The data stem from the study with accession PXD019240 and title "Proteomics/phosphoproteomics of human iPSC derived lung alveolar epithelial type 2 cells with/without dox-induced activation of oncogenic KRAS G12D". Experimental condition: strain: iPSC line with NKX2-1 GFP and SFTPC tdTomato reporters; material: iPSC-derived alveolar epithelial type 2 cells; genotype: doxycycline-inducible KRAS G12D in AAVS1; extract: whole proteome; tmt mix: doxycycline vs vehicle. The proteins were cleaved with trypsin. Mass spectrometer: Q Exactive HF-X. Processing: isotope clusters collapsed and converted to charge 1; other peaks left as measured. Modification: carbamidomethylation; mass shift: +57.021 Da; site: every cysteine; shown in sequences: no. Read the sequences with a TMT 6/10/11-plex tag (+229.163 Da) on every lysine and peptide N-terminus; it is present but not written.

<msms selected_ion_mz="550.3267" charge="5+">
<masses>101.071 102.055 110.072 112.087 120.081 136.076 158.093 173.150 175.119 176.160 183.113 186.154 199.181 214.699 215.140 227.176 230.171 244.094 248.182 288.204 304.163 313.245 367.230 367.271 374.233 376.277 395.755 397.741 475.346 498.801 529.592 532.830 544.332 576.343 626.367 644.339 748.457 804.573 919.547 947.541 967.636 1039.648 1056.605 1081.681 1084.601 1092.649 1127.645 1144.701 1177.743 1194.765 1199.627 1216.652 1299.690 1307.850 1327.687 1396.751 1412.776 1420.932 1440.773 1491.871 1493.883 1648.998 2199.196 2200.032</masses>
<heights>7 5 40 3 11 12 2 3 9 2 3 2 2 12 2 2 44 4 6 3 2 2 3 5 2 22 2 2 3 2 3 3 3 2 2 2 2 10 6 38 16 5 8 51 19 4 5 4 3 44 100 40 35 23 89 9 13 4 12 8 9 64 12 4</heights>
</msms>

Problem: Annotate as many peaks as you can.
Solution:
101.071: immonium Q
102.055: immonium E
110.072: immonium H
136.076: immonium Y
199.181: internal LL-CO
227.176: internal LL
230.171: whole tag
244.094: internal DQ
367.271: y2++
374.233: b2++
376.277: y1+
532.830: y5-NH3++
804.573: y3+
919.547: a4+
947.541: b4+
967.636: y4+
1056.605: a5+
1081.681: y5+
1084.601: b5+
1177.743: y6-NH3+
1194.765: y6+
1199.627: b6+
1299.690: a7+
1307.850: y7+
1327.687: b7+
1412.776: a8+
1420.932: y8+
1440.773: b8+

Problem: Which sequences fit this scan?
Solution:
#1 CKAEHDQLLLNYAKK, 0.99

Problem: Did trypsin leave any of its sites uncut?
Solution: Number missed: 2, directly after K2 and K14.

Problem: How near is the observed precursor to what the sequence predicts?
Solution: The calculated m/z comes out at 550.3268, for an error of -0.2 ppm.